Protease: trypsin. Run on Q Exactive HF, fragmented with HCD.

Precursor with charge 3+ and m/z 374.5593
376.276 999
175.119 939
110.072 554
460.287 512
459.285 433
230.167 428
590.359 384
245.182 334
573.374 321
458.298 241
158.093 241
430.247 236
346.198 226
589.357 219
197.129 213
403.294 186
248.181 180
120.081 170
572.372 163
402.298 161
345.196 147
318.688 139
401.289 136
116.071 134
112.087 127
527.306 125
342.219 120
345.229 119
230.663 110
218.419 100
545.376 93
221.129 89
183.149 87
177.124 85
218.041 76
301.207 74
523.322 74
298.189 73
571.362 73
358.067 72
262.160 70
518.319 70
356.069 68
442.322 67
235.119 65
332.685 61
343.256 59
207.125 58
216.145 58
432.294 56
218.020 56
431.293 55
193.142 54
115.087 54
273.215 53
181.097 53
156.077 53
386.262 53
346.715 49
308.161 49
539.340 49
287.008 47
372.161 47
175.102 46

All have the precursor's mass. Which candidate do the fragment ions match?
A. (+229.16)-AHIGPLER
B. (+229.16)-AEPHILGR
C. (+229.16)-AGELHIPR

Choice B ((+229.16)-AEPHILGR).

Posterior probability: 0.99
Labelled peaks: 110.07 = immonium H, 112.09 = immonium R-NH3, 158.09 = y1-NH3, 175.12 = y1, 273.22 = a1, 298.19 = y5++, 301.21 = b1, 332.69 = b4++, 345.23 = y3, 346.72 = y6++, 430.25 = b2, 527.31 = b3